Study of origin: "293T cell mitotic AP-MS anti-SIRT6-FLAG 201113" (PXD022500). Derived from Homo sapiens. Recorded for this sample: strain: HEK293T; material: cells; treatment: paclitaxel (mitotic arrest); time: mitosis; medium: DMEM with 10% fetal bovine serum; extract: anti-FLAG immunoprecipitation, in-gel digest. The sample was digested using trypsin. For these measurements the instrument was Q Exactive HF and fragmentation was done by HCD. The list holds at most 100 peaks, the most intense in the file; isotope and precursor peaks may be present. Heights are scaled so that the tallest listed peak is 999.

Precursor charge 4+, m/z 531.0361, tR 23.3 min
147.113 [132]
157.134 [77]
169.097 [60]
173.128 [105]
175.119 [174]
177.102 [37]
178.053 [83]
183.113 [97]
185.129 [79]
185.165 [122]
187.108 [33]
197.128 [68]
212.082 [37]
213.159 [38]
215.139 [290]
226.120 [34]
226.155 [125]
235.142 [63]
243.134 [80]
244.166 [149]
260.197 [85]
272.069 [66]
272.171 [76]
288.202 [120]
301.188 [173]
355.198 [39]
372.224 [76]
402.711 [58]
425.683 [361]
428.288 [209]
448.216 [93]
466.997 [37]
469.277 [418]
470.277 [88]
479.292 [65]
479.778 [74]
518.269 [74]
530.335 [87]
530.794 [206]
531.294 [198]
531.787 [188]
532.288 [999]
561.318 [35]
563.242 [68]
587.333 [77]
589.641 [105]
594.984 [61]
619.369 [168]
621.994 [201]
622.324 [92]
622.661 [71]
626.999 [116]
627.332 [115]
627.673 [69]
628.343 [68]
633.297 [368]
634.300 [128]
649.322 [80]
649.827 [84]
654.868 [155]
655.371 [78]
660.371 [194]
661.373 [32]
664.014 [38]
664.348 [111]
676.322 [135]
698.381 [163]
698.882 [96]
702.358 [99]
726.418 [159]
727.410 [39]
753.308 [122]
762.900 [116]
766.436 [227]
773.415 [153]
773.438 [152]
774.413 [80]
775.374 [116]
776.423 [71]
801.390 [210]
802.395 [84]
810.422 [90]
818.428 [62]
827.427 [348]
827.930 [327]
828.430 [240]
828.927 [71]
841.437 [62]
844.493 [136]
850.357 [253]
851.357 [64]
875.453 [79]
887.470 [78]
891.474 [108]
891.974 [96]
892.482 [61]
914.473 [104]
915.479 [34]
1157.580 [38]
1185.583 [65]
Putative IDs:
1. LEPKEESPTRIN(deam)GSIPAGPK, firm, 98%
Mods: deamidation on N12
Theoretical neutral mass: 2120.1113 Da
Error: +1.9 ppm
Bonds covered: 13 of 19
Protein match: NAD-dependent protein deacylase sirtuin-6 (SIRT6, Q8N6T7)
Location: 297-316
Organism: Homo sapiens
Residues whose order the peaks leave open: L1-E2, P8-I11, G13-I15
Peak assignments: 469.277 (y5), 827.427 (y16^2), 827.930 (y16^2 iso1), 215.139 (a2), 828.430 (y16^2 iso2), 301.188 (y3), 698.381 (y14^2), 726.418 (y8), 654.868 (y13^2), 244.166 (y2), 147.113 (y1), 226.155 (y2-H2O), 762.900 (y15^2), 626.999 (y18^3), 627.332 (y18^3 iso1), 891.474 (y17^2), 891.974 (y17^2 iso1), 698.882 (y14^2 iso1), 470.277 (y5 iso1), 243.134 (b2), 875.453 (b16^2), 655.371 (y13^2 iso1), 372.224 (y4), 828.927 (y16^2 iso3), 235.142 (y5^2), 841.437 (y9), 892.482 (y17^2 iso2), 355.198 (y4-NH3), 226.120 (PAG internal)